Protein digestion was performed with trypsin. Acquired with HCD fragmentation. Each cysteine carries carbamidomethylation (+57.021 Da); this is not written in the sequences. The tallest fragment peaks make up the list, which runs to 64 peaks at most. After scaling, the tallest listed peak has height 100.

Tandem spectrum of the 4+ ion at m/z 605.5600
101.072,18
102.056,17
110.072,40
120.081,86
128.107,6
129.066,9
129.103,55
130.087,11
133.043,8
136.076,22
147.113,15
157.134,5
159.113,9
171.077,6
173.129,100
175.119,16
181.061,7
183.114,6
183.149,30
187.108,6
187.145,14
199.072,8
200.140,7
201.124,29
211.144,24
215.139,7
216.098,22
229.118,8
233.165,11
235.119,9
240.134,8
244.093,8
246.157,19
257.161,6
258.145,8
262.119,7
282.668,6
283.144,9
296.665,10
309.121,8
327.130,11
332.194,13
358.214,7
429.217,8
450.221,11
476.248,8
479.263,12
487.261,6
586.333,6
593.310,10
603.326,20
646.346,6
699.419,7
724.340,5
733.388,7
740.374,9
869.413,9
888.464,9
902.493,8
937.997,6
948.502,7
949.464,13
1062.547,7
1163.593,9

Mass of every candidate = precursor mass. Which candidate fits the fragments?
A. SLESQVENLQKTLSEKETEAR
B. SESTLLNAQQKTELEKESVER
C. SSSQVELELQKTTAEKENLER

A

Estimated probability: 90%
Peak labels:
mz,ion
175.119,y1
246.157,y2
476.248,y4
733.388,y6
949.464,y8
1062.547,y9
1163.593,y10
646.346,y11++
888.464,y15++
937.997,y16++
740.374,y19+++
201.124,b2
183.114,b2-H2O
173.129,a2
101.072,immonium Q
102.056,immonium E